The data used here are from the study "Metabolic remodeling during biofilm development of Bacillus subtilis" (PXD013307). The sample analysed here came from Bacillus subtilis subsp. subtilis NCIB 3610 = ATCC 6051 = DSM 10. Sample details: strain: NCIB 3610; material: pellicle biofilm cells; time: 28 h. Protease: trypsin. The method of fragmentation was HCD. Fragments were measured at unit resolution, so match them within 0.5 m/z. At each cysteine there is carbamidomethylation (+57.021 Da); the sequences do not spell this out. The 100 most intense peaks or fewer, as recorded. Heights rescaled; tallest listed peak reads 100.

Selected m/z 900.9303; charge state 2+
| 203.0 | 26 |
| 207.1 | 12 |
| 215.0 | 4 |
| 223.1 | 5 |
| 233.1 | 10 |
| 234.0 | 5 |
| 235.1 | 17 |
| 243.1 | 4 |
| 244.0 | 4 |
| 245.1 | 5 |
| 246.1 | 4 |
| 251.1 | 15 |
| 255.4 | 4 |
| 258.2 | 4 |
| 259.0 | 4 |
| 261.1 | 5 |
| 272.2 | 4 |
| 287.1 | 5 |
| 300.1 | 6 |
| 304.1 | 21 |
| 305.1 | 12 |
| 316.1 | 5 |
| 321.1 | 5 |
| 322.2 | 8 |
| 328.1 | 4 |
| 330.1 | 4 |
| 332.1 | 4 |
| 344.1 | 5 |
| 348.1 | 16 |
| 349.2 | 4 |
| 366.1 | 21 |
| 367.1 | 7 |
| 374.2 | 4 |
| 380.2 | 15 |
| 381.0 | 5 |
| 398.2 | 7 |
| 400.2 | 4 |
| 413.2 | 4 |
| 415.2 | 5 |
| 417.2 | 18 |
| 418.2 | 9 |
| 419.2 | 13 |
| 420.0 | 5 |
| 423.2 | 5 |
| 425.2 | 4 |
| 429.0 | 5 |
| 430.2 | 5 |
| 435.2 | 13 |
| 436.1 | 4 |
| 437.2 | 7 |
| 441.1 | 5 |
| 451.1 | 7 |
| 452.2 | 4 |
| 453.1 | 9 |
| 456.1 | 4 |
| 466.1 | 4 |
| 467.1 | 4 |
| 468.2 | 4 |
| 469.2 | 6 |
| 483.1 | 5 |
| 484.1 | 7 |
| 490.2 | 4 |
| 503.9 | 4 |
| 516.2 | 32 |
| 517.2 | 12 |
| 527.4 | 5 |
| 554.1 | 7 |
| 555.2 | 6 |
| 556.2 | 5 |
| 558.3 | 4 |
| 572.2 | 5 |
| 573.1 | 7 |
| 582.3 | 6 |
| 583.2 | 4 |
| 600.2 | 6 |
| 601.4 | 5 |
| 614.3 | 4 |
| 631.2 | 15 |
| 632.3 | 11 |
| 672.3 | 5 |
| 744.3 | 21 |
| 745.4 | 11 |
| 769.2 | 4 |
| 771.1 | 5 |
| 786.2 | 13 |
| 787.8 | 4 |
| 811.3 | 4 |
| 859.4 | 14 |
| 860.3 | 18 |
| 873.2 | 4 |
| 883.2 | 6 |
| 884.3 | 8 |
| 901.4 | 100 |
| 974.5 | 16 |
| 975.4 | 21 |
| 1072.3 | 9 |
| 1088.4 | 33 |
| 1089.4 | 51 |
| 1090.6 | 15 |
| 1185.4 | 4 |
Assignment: MAYSFLNDDIDVIER - very strong
Modifications: none; Calculated mass: 1799.8400 Da; Intensity explained: 33%; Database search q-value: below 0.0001; Protein match: Heptaprenyl diphosphate synthase component 2 (hepT, P31114); Protein positions: 33-47; Organism: Bacillus subtilis
Assigned peaks:
y(2) 304.1
y(3) 417.2
y(4) 516.2
y(5) 631.2
y(6) 744.3
y(7) 859.4
y(7)++ 430.2
y(8) 974.5
y(9) 1088.4
b(2) 203.0
b(3) 366.1
b(4) 453.1
b(5) 600.2
y(2)-NH3 287.1
y(5)-NH3 614.3
b(3)-H2O 348.1
b(4)-H2O 435.2
b(5)-H2O 582.3
a(4) 425.2
a(5) 572.2
y(4) M+1 517.2
y(6) M+1 745.4